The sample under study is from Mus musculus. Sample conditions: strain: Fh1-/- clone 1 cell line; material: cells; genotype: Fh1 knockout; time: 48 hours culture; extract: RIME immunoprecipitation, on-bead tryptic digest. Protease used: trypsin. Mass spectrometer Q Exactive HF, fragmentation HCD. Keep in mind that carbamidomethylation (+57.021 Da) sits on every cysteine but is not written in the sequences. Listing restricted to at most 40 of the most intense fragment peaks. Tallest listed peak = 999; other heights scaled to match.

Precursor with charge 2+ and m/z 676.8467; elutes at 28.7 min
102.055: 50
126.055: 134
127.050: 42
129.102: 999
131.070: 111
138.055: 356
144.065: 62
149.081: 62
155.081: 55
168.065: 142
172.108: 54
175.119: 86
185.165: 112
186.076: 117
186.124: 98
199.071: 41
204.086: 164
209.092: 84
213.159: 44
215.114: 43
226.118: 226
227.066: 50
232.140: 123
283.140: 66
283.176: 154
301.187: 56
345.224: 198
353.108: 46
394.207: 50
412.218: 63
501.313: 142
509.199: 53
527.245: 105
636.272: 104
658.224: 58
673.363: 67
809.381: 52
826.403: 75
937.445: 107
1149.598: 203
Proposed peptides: none found
Neutral mass: 1351.679 Da